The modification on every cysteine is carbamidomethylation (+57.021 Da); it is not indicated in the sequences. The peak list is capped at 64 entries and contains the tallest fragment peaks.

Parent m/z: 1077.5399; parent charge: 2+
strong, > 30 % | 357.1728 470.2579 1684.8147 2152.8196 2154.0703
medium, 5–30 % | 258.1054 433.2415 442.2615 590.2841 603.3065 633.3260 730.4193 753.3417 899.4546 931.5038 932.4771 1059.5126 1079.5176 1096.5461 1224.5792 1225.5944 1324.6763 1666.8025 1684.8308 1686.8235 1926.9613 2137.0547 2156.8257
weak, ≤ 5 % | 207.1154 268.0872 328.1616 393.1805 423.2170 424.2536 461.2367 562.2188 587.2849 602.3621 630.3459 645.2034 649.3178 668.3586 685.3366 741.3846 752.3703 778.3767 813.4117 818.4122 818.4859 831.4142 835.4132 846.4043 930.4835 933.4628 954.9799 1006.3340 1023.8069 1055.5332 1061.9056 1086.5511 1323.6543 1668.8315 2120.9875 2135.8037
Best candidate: VEQIPTYVEYSDQTNVLR
Certainty: 90%
Chemical formula: C95H148N24O33
Mass error: +0.5 ppm
Matched intensity: 60%
Backbone bonds with an ion: 8 of 17
Organism: Mus musculus
Specificity: one end was not made by the enzyme
Marked peaks:
ion	m/z
y5	602.3621
y6	730.4193
y8	932.4771
y10	1224.5792
y11	1323.6543
y14	1684.8147
y15^2	899.4546
b3	357.1728
b4	470.2579
b6	668.3586
b7	831.4142
b8	930.4835
y14-H2O	1666.8025
y16-NH3^2	954.9799
b7-H2O	813.4117
a4	442.2615
precursor	2154.0703
int EQ	258.1054
int PTYV	461.2367
int PTYVE	590.2841
int PTYVEY	753.3417

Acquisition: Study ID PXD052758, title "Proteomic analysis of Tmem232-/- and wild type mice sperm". The sample was sourced from Mus musculus. The sample: material: sperm from caudal epididymis; time: 8 weeks old; multiplexed genotypes: Tmem232 knockout and wild type. Proteins were proteolysed with trypsin. Acquired on timsTOF Pro. These are deconvoluted peaks, so an ion of higher charge, the precursor included, can appear at its 1+ m/z.